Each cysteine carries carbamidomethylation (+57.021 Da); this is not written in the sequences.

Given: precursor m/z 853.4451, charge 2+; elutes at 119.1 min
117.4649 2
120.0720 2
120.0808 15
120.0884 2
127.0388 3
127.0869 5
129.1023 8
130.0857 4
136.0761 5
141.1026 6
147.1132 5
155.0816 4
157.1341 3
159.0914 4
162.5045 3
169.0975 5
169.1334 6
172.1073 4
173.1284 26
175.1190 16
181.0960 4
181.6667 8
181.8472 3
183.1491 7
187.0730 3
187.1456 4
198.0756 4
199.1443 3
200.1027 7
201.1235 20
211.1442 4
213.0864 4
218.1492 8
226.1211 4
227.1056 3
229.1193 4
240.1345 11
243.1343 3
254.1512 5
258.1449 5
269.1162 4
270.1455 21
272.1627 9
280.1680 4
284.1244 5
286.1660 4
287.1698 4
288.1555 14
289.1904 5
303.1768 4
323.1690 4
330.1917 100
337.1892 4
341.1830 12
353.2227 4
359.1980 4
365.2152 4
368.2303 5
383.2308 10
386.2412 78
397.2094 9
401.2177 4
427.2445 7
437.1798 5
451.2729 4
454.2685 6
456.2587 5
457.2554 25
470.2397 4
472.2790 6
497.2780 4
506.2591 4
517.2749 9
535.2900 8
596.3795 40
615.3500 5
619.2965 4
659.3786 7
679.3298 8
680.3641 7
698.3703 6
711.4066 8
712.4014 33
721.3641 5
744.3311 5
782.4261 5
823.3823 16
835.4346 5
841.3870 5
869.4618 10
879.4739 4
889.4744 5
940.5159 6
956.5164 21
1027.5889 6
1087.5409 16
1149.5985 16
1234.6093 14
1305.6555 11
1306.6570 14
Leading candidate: SLSIAFMSSADPIPAAK
Estimated confidence: 0.99
Modifications: none
Calculated mass: 1704.8757 Da
Precursor error: -0.0 ppm
Bonds covered: 13 of 16
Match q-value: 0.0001
Protein match: Mycocyclosin synthase (cyp121, P9WPP7)
Protein positions: 163-179
Organism: Mycobacterium tuberculosis
Measured neutral mass: 1704.876 Da
Labelled peaks: 120.0808 [immonium F], 129.1023 [y1-H2O], 130.0857 [y1-NH3], 147.1132 [y1], 173.1284 [a2], 201.1235 [b2], 218.1492 [y2], 240.1345 [internal PAA], 270.1455 [b3-H2O], 272.1627 [y3-NH3], 284.1244 [internal ADP], 288.1555 [b3], 289.1904 [y3], 368.2303 [y4-H2O], 383.2308 [b4-H2O], 386.2412 [y4], 397.2094 [internal ADPI], 454.2685 [b5-H2O], 470.2397 [y10-NH3++], 472.2790 [b5], 596.3795 [y6], 711.4066 [y7], 869.4618 [y9], 956.5164 [y10], 1087.5409 [y11], 1234.6093 [y12], 1305.6555 [y13], 1306.6570 [y13 isotope]

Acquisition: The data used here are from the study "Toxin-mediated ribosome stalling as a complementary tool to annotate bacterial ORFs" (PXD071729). The analysed material came from Mycobacterium tuberculosis H37Rv. The protease used was trypsin. Acquisition was done on Orbitrap Eclipse.